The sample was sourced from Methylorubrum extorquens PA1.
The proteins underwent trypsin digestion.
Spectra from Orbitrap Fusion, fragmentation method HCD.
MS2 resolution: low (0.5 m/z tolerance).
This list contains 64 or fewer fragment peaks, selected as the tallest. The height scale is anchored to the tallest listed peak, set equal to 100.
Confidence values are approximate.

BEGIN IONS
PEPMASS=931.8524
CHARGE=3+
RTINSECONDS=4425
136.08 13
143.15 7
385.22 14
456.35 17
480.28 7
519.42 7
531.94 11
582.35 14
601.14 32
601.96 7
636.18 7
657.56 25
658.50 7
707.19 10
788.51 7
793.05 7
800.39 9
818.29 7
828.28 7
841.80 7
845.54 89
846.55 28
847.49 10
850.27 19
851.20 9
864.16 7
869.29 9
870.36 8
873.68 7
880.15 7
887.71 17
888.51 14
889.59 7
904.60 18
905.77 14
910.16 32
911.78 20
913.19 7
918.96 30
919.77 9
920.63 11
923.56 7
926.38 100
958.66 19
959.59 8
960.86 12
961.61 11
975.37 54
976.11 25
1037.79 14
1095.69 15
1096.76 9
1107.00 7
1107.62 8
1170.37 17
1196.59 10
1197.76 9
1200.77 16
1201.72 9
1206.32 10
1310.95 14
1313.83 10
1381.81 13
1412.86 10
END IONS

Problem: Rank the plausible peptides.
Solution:
  AAAVLRPSGTLYLVANTHLPYEAPLR - high

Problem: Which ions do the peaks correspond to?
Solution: 136.08 (Imm-Y), 143.15 (b2), 385.22 (y3), 456.35 (y4), 519.42 (b11^2+), 582.35 (b6), 601.14 (b12^2+), 657.56 (b13^2+), 707.19 (b14^2+), 788.51 (y14-H2O^2+), 845.54 (y7), 846.55 (y7 isotope), 850.27 (b17^2+), 918.96 (b18^2+), 958.66 (y8), 959.59 (y8 isotope), 975.37 (b19^2+), 1037.79 (b11), 1095.69 (y9), 1096.76 (y9 isotope), 1107.00 (y20^2+), 1200.77 (b12), 1201.72 (b12 isotope), 1313.83 (b13), 1381.81 (y12), 1412.86 (b14)

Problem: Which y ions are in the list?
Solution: y3, y4, y7, y8, y9, y12 and y20.

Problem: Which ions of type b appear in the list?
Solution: b2, b6, b11, b12, b13, b14, b17, b18 and b19.

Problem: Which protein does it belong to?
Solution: Class I SAM-dependent methyltransferase (KEC54_12840, A0AAX3WL78), residues 261 to 286; it is shared, with other genes numbering 1.